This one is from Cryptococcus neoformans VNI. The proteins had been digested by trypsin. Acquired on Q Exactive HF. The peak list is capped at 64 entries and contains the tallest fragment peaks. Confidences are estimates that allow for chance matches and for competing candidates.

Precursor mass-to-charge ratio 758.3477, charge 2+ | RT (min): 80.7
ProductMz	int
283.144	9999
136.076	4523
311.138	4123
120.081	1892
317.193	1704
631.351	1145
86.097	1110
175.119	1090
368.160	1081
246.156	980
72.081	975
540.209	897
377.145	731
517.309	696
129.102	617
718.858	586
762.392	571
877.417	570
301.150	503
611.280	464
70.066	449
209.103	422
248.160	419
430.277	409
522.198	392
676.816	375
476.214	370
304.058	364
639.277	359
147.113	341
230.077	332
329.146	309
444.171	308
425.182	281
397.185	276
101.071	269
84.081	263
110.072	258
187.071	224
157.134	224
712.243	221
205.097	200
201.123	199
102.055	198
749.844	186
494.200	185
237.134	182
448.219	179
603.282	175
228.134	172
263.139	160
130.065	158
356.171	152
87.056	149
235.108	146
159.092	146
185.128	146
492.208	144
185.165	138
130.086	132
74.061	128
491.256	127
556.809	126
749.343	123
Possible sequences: {"YFGGDVDMNSIAAR": "99%"}
PTMs: none
Molecular formula: C65H98N18O22S
Calculated mass: 1514.6824 Da
Share of listed intensity explained: 82%
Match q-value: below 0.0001
Neutral mass: 1514.681 Da
Order not shown by the fragments: none
Matched peaks: 283.144: a2; 136.076: imm(Y); 311.138: b2; 120.081: imm(F); 317.193: y3; 631.351: y6; 86.097: imm(L/I); 175.119: y1; 368.160: b3; 246.156: y2; 72.081: imm(V); 540.209: b5; 377.145: internal FGGD; 517.309: y5; 762.392: y7; 877.417: y8; 611.280: a6; 430.277: y4; 522.198: b5-18; 676.816: y13(2+); 639.277: b6; 230.077: internal GGD; 329.146: internal GGDV; 425.182: b4; 397.185: a4; 157.134: internal IA-28; 205.097: internal FG; 201.123: internal SI; 749.844: precursor-18(2+) iso1; 603.282: y12(2+); 87.056: imm(N); 185.128: internal IA; 749.343: precursor-18(2+)